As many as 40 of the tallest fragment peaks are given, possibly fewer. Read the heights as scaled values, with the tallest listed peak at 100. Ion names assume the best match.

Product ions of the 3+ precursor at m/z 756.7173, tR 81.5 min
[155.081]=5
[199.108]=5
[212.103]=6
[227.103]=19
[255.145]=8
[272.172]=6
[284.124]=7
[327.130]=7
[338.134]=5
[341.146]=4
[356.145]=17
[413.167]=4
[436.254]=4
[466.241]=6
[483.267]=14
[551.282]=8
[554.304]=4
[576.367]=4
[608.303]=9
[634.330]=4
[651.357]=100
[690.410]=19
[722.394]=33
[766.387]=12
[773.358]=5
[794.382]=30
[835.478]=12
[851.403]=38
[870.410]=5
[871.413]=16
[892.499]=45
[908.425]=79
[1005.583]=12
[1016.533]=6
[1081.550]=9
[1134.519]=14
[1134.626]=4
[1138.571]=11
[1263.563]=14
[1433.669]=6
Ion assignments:
* 272.172 = y2 +PR
* 483.267 = y4 +PN
* 554.304 = y5 +A
* 651.357 = y6 +P
* 722.394 = y7 +A
* 835.478 = y8 +L
* 892.499 = y9 +G
* 1005.583 = y10 +L
* 1134.626 = y11 +E
* 436.254 = b1 +[TMTpro]-M
* 551.282 = b2 +D
* 608.303 = b3 +G
* 794.382 = b4 +W
* 851.403 = b5 +G
* 908.425 = b6 +G
* 1134.519 = b8 +PE
* 1263.563 = b9 +E
* 1433.669 = b11 +LG
* 255.145 = y2-NH3
* 466.241 = y4-NH3
* 634.330 = y6-NH3
* 766.387 = a4
* 155.081 = internal GP
* 199.108 = internal PE-CO
* 212.103 = internal PN
* 227.103 = internal PE
* 284.124 = internal GPE
* 338.134 = internal PEE-H2O
* 341.146 = internal GGPE
* 356.145 = internal PEE
* 413.167 = internal GPEE
Likeliest peptide: [TMTpro]-MDGWGGPEELGLAPAPNPR [99%]
Mods: a TMTpro tag on the N-terminus; Calculated monoisotopic mass: 2267.1329 Da; Explained intensity: 87%; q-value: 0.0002
Another precursor seems to contribute: [TMTpro]-ASLNPNDLGPLPPGWEER (3+, m/z 756.06): b3 576.367, b4 690.410, y6 773.358, y7 870.410, b7 1016.533

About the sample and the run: This one is from Rattus norvegicus. The sample: material: hippocampus; time: aged (70 weeks old at start); tmt mix: ethanol gavage and water gavage rats; fraction: 22. enzyme=trypsin. MS instrument: Q Exactive HF.